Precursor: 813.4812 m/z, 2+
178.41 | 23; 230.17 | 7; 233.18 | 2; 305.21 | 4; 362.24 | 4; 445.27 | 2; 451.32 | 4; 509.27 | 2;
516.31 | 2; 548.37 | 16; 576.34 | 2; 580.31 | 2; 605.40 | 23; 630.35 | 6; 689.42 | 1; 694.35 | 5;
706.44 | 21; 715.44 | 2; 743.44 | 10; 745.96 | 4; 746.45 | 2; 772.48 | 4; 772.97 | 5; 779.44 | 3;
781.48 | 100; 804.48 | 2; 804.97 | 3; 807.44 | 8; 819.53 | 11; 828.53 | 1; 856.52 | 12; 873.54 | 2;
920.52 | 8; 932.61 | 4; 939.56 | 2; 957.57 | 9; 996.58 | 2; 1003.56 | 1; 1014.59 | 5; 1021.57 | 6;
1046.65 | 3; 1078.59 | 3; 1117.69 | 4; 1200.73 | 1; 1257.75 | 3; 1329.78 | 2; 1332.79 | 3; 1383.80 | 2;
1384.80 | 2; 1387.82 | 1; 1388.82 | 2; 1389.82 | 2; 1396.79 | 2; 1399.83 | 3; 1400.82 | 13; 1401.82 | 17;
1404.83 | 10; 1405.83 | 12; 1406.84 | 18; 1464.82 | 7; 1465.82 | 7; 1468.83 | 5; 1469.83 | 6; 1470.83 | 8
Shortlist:
  (tmtpro)-GM(ox)ANLLTGPK(tmtpro) | 99%
PTMs: a TMTpro tag on the N-terminus, oxidation on M2 and a TMTpro tag on K10
Molecular formula: C59[13C]14H126N14[15N]4O20S
Calculated monoisotopic mass: 1624.9468 Da
Bonds covered: 9 of 9
Species: Homo sapiens
Termini: one end was not made by the enzyme
Assigned peaks:
178.41 | 23 ?; 230.17 | 7 ?; 233.18 | 2 ?; 305.21 | 4 cleaved tag; 362.24 | 4 b1+; 445.27 | 2 b2-CH4SO+; 451.32 | 4 y1+; 509.27 | 2 b2+;
516.31 | 2 b3-CH4SO+; 548.37 | 16 y2+; 576.34 | 2 ?; 580.31 | 2 b3+; 605.40 | 23 y3+; 630.35 | 6 b4-CH4SO+; 689.42 | 1 y4-NH3+; 694.35 | 5 b4+;
706.44 | 21 y4+; 715.44 | 2 ?; 743.44 | 10 b5-CH4SO+; 745.96 | 4 ?; 746.45 | 2 ?; 772.48 | 4 ?; 772.97 | 5 ?; 779.44 | 3 a5+;
781.48 | 100 precursor-CH4SO++; 804.48 | 2 precursor-H2O++; 804.97 | 3 precursor-NH3++; 807.44 | 8 b5+; 819.53 | 11 y5+; 828.53 | 1 ?; 856.52 | 12 b6-CH4SO+; 873.54 | 2 ?;
920.52 | 8 b6+; 932.61 | 4 y6+; 939.56 | 2 ?; 957.57 | 9 b7-CH4SO+; 996.58 | 2 ?; 1003.56 | 1 b7-H2O+; 1014.59 | 5 b8-CH4SO+; 1021.57 | 6 b7+;
1046.65 | 3 y7+; 1078.59 | 3 b8+; 1117.69 | 4 y8+; 1200.73 | 1 y9-CH4SO+; 1257.75 | 3 ?; 1329.78 | 2 ?; 1332.79 | 3 ?; 1383.80 | 2 ?;
1384.80 | 2 ?; 1387.82 | 1 ?; 1388.82 | 2 ?; 1389.82 | 2 ?; 1396.79 | 2 ?; 1399.83 | 3 ?; 1400.82 | 13 ?; 1401.82 | 17 ?;
1404.83 | 10 ?; 1405.83 | 12 ?; 1406.84 | 18 ?; 1464.82 | 7 ?; 1465.82 | 7 ?; 1468.83 | 5 ?; 1469.83 | 6 ?; 1470.83 | 8 ?

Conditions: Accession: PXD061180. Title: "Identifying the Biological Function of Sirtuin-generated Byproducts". In terms of species, the sample is from Homo sapiens. Peptides were produced with trypsin as the protease. Fragmentation by HCD; spectra measured on Orbitrap Fusion Lumos.